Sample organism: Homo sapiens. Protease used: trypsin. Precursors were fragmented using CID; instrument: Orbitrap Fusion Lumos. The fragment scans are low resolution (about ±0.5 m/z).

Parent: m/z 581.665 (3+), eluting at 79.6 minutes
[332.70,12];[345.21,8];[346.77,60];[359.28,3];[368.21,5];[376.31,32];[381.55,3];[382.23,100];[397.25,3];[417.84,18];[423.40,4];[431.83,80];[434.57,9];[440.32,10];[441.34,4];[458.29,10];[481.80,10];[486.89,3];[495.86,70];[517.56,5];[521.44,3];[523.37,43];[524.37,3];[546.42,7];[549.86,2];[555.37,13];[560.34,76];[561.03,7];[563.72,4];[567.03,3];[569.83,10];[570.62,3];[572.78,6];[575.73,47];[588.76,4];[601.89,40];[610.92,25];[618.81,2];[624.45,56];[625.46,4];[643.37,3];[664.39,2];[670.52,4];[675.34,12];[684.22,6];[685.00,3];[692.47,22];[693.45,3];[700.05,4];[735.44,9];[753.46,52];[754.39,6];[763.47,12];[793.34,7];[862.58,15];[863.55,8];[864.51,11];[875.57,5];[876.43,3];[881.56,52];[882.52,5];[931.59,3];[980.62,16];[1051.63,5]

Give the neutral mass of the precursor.
With 1.00728 as the proton mass, (m/z − 1.00728) × 3 = 1741.973 Da.

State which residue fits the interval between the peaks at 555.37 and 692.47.
It works out to 137.10, which fits histidine (H) (residue mass 137.06).

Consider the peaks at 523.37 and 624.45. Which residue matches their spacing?
The gap equals 101.08 and corresponds to threonine (T), which has a residue mass of 101.05.

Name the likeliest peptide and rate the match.
#1 (tmt)-DLPHAVQETFK(tmt): confident, 99%

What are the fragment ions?
  376.31 y(1)
  523.37 y(2)
  624.45 y(3)
  753.46 y(4)
  881.56 y(5)
  980.62 y(6)
  1051.63 y(7)
  643.37 y(9)²⁺
  700.05 y(10)²⁺
  345.21 b(1)
  458.29 b(2)
  555.37 b(3)
  692.47 b(4)
  346.77 b(4)²⁺
  763.47 b(5)
  382.23 b(5)²⁺
  862.58 b(6)
  431.83 b(6)²⁺
  495.86 b(7)²⁺
  560.34 b(8)²⁺
  610.92 b(9)²⁺
  359.28 y(1)-NH3
  735.44 y(4)-H2O
  864.51 y(5)-NH3
  481.80 y(6)-H2O²⁺
  440.32 b(2)-H2O
  601.89 b(9)-H2O²⁺
  675.34 b(10)-H2O²⁺
  664.39 a(4)
  575.73 p-H2O³⁺
  524.37 y(2) isotope
  625.46 y(3) isotope
  693.45 b(4) isotope
  754.39 y(4) isotope
  863.55 b(6) isotope
  882.52 y(5) isotope

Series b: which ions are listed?
b1, b2, b3, b4, b5, b6, b7, b8 and b9.

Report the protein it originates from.
Retinoblastoma-associated protein (RB1, P06400), residues 730 to 740.

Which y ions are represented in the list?
y1, y2, y3, y4, y5, y6, y7, y9 and y10.